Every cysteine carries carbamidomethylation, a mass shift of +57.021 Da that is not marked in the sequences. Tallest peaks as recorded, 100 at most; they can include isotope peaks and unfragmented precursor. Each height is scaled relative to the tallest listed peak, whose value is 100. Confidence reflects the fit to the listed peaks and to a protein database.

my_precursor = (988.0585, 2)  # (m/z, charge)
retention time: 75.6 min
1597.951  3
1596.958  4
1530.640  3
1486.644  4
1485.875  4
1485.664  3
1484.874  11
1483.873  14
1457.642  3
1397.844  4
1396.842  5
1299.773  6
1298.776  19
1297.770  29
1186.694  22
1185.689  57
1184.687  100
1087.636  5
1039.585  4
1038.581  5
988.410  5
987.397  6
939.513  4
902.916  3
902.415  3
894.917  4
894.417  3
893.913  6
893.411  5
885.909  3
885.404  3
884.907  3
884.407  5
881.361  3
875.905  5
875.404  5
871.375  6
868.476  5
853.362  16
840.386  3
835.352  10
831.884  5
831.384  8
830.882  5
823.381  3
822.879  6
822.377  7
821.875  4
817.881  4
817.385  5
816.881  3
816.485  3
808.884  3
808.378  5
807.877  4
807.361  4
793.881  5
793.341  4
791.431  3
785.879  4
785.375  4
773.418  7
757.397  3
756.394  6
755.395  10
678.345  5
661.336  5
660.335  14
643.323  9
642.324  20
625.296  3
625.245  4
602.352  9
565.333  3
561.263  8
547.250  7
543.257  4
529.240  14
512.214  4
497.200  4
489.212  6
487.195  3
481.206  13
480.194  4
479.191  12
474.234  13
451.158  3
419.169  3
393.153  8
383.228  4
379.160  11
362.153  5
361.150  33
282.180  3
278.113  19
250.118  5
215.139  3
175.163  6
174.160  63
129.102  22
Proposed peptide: NYTISVIPGTLTIGDIAVK, confident
Calculated monoisotopic mass: 1974.1037 Da | Matched intensity: 51% | Cleavages seen: 9 of 18
Fragment assignments:
| m/z | ion |
|---|---|
| 129.10 | y1-H2O |
| 215.14 | int TI |
| 250.12 | a2 |
| 278.11 | b2 |
| 361.15 | b3-H2O |
| 362.15 | b3-H2O M+1 |
| 379.16 | b3 |
| 474.23 | b4-H2O |
| 561.26 | b5-H2O |
| 602.35 | y6 |
| 660.34 | b6-H2O |
| 661.34 | b6-H2O M+1 |
| 678.35 | b6 |
| 773.42 | b7-H2O |
| 791.43 | b7 |
| 816.49 | y8 |
| 1087.64 | y11 |
| 1184.69 | y12 |
| 1185.69 | y12 M+1 |
| 1186.69 | y12 M+2 |
| 1297.77 | y13 |
| 1298.78 | y13 M+1 |
| 1299.77 | y13 M+2 |
| 1396.84 | y14 |
| 1397.84 | y14 M+1 |
| 1483.87 | y15 |
| 1484.87 | y15 M+1 |
| 1485.88 | y15 M+2 |
| 1596.96 | y16 |
| 1597.95 | y16 M+1 |

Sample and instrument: The protein sample was treated with trypsin for digestion. Measured on Q Exactive HF.